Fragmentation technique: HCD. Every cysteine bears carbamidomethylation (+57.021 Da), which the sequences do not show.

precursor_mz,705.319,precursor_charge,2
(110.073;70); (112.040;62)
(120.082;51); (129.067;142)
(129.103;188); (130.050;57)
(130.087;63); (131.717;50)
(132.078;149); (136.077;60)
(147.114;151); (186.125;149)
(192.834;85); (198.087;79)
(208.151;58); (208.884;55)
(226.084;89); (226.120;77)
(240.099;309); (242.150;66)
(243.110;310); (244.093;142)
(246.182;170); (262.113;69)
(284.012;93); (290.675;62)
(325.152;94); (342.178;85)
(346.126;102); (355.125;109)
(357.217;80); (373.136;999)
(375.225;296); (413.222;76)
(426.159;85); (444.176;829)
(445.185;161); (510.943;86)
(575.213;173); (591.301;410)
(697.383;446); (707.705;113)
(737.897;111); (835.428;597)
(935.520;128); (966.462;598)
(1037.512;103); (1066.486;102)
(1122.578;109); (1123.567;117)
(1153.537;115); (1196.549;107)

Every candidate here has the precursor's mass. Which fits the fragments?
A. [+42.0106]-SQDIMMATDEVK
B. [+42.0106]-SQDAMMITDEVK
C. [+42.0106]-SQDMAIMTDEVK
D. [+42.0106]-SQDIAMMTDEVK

Answer: B ([+42.0106]-SQDAMMITDEVK).

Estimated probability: 99%
Fragment annotation: 373.136 is b(3), 444.176 is b(4), 966.462 is y(8), 835.428 is y(7), 591.301 is y(5), 240.099 is b(2)-H2O, 375.225 is y(3), 129.103 is y(1)-H2O, 575.213 is b(5), 246.182 is y(2), 147.114 is y(1), 244.093 is int. QD, 355.125 is b(3)-H2O, 1037.512 is y(9), 346.126 is int. TDE, 426.159 is b(4)-H2O, 357.217 is y(3)-H2O, 130.087 is y(1)-NH3, 130.050 is b(1)